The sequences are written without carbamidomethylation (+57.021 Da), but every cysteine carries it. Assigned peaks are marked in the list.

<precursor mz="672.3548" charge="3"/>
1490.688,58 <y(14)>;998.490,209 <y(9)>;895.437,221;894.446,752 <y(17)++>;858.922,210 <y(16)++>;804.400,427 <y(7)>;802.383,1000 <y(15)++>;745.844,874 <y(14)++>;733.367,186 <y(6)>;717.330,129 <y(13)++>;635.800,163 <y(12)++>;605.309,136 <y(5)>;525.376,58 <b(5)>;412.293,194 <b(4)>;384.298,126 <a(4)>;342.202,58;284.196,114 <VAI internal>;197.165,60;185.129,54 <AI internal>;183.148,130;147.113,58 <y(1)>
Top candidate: KVAIIGYGSQGHAQACNLK, probability 0.99
Modified residues: only the fixed ones
Chemical formula: C87H143N27O26S
Theoretical neutral mass: 2014.0418 Da
Precursor error: +0.4 ppm
Explained intensity: 91%
Protein: Ketol-acid reductoisomerase (NADP(+)) (ilvC, Q88DZ0)
Protein positions: 18-36
Taxon: Pseudomonas putida
Precursor neutral mass: 2014.043 Da
Residues whose order the peaks leave open: K1-V2, G8-Q10, G11-H12, A15-L18

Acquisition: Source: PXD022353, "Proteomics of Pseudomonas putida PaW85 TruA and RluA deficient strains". This sample is of Pseudomonas putida KT2440 origin. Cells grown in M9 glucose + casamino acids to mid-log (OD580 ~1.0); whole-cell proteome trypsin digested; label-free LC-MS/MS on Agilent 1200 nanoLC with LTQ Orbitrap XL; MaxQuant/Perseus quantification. Conditions of this sample: strain: PaW85 (KT2440 isogenic); material: whole cells; genotype: truA deletion; medium: M9 glucose + casamino acids; time: mid-log phase. The proteins underwent trypsin digestion. Note that the instrument was LTQ Orbitrap XL.